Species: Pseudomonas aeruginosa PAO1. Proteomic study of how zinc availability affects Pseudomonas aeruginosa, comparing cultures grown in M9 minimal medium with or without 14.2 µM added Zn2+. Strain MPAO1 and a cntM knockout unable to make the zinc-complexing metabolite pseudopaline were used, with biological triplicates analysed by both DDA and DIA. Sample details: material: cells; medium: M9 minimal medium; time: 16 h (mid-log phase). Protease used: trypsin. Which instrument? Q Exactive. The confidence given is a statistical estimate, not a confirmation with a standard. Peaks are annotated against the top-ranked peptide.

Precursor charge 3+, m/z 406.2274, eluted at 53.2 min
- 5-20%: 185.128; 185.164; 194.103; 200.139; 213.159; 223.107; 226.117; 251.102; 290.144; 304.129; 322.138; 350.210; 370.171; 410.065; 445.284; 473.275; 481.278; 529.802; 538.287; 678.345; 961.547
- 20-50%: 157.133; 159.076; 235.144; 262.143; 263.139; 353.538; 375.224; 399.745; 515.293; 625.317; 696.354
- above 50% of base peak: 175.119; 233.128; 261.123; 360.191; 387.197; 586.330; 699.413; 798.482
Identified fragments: 175.119 -> y(1)+ | 290.144 -> y(2)+ | 387.197 -> y(3)+ | 194.103 -> y(3)++ | 515.293 -> y(4)+ | 586.330 -> y(5)+ | 699.413 -> y(6)+ | 350.210 -> y(6)++ | 798.482 -> y(7)+ | 399.745 -> y(7)++ | 961.547 -> y(8)+ | 481.278 -> y(8)++ | 529.802 -> y(9)++ | 353.538 -> y(9)+++ | 159.076 -> b(2)+ | 370.171 -> y(3)-NH3+ | 157.133 -> int. IA-CO | 185.128 -> int. IA | 185.164 -> int. VI-CO | 200.139 -> int. AK | 213.159 -> int. VI | 233.128 -> int. PY-CO | 235.144 -> int. YV-CO | 261.123 -> int. PY | 263.139 -> int. YV | 360.191 -> int. PYV | 473.275 -> int. PYVI
Sequence: SAPYVIAKPDR (0.99)
Share of listed intensity explained: 81%
Bond coverage: 9 of 10
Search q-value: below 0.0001
Observed mass: 1215.660 Da